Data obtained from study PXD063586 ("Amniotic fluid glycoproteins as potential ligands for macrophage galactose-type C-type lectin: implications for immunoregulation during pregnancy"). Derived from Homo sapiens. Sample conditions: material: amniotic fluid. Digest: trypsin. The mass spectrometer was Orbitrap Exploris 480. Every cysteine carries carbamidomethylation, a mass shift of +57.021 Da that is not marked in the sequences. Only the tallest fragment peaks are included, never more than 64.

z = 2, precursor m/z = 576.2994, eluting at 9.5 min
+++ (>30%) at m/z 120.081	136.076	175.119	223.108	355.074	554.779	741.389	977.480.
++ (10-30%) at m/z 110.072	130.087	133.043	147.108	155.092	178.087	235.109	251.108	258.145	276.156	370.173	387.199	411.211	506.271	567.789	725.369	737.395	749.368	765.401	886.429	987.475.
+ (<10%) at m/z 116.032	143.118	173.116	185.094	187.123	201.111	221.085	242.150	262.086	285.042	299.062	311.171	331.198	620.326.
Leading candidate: [Delta:H(2)C(2)]-NNRPSGIPDR (confidence 0.35)
Annotated peaks: 175.119 (y1), 741.389 (y7), 977.480 (b9), 765.401 (b7), 506.271 (y9^2), 567.789 (precursor-NH3^2), 370.173 (y3-NH3), 258.145 (internal-SGI), 387.199 (y3), 411.211 (b3)